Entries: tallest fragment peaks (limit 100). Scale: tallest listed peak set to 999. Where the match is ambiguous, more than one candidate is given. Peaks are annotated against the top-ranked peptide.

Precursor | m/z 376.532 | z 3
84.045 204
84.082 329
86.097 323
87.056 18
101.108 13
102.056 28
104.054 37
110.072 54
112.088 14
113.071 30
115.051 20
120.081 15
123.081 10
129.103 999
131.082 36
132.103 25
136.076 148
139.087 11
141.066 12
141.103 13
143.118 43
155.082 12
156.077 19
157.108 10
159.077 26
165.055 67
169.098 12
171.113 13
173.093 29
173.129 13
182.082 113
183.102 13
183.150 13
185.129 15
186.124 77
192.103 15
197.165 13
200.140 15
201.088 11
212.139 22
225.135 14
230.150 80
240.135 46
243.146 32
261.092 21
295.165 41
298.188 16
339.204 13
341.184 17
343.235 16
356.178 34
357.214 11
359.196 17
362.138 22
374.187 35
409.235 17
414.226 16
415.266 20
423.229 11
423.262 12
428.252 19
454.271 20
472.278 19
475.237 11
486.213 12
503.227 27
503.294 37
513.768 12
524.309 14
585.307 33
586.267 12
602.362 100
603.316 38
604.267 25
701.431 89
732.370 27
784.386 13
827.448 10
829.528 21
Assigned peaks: 182.082: y1; 295.165: y2; 423.262: y3; 524.309: y4; 784.386: y6; 513.768: y9 2+; 159.077: b2; 475.237: b5; 604.267: b6; 141.066: b2-H2O; 586.267: b6-H2O; 131.082: a2; 243.146: int(GGK); 341.184: int(ETK-H2O); 343.235: int(TKL); 359.196: int(ETK); 362.138: int(MET); 374.187: int(GGKM); 472.278: int(ETKL); 84.045: immonium E-H2O; 84.082: immonium K-NH3; 86.097: immonium L/I; 101.108: immonium K; 102.056: immonium E; 104.054: immonium M; 136.076: immonium Y
First choice: TGGKMETKLY
Probability correct: 0.99
Next best: none in contention
Formula: C49H82N12O16S; Theoretical neutral mass: 1126.5692 Da; Matched intensity: 40%; Order not fixed by the main ion series: G3-K4

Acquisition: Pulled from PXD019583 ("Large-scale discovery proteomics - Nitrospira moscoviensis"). Species: Nitrospira moscoviensis. Sample details: strain: M-1; genome: NZ_CP011801.1; material: cells; medium: NOB mineral salts medium with nitrite; setting: membrane bioreactor, steady state; extract: membrane protein fraction (DDM solubilised). The digesting enzyme was chymotrypsin. Mass spectrometer: Q Exactive.